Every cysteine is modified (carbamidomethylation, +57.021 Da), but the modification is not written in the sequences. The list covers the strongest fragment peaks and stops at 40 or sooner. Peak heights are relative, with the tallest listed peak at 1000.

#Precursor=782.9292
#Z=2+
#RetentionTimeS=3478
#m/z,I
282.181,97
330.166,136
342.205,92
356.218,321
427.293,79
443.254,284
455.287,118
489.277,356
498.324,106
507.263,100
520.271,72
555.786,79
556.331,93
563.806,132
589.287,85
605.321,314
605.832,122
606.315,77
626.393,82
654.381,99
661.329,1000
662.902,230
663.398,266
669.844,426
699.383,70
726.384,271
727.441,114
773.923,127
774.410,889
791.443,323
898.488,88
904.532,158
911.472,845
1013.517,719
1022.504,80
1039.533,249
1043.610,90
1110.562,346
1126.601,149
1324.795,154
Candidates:
1. ILEVAQHLGDNTVR [high]
Elemental formula: C67H113N21O22
Mass error: +4.4 ppm
Share of listed intensity explained: 66%
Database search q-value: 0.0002
Measured neutral mass: 1563.844 Da
Cleavage: one end was not made by the enzyme
Order not shown by the fragments: G9-D10, N11-R14
Fragment matches:
342.205 internal LEV
356.218 b3
427.293 a4
455.287 b4
489.277 y4
520.271 y9++
555.786 y10++
605.321 y11++
654.381 b6
661.329 y6
669.844 y12++
726.384 y13++
773.923 precursor-H2O++
774.410 y7
791.443 b7
904.532 b8
911.472 y8
1022.504 y9-NH3
1039.533 y9
1110.562 y10

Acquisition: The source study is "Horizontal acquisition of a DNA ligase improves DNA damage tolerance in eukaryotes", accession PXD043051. Sample origin: Adineta vaga. Experimental condition: material: whole animal soluble protein extract. The sample was digested using trypsin. MS used: timsTOF Pro.